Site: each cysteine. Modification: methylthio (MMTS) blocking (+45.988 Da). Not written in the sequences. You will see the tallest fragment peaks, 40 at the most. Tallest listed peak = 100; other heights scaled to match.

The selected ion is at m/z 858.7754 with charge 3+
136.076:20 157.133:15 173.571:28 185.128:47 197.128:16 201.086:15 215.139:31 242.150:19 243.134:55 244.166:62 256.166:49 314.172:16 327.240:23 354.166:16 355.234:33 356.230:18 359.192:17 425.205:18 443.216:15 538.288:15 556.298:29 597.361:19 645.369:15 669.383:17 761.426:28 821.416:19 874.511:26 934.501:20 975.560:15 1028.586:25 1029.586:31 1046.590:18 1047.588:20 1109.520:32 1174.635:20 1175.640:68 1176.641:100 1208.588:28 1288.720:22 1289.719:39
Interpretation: ELEALIQNLENVVEDYMLVDPK
ID confidence: very likely, 90%
Monoisotopic mass: 2573.2935 Da | Intensity explained: 36% | Cleavages seen: 8 of 21 | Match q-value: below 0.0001 | Protein: Vigilin (Hdlbp, Q8VDJ3) | Protein positions: 789-810 | Species: Mus musculus | Observed mass: 2573.304 Da
Assigned peaks:
| m/z | ion |
|---|---|
| 244.166 | y2 |
| 359.192 | y3 |
| 1109.520 | y9 |
| 1208.588 | y10 |
| 243.134 | b2 |
| 443.216 | b4 |
| 556.298 | b5 |
| 669.383 | b6 |
| 354.166 | b3-H2O |
| 425.205 | b4-H2O |
| 538.288 | b5-H2O |
| 215.139 | a2 |
| 314.172 | internal-LEA |
| 355.234 | internal-LIQ |
| 136.076 | immonium Y |

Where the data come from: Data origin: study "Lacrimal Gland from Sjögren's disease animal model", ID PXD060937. Sample: Mus musculus. The study compares the lacrimal gland proteome of a mouse model of Sjögren's disease and aqueous-deficient dry eye with wild-type control mice. Lacrimal glands from 38-week-old male NOD-derived NOR/LtJ mice and age- and sex-matched BALB/c controls were analysed by label-free quantitative proteomics. Lacrimal glands lysed in 8 M urea buffer, sonicated; 200 µg protein digested with trypsin/Lys-C on S-Trap; nanoLC (C18, 120 min gradient) on Orbitrap Fusion, DDA top-20 HCD, label-free quantitation. Sample details: material: lacrimal gland; strain: NOR/LtJ (NOD-derived); health: Sjögren's disease model (dry eye); time: 38 weeks of age; extract: urea lysate, S-Trap tryptic digest. Enzyme used for proteolysis: trypsin. Instrument: Orbitrap Fusion ETD (fragmentation by HCD).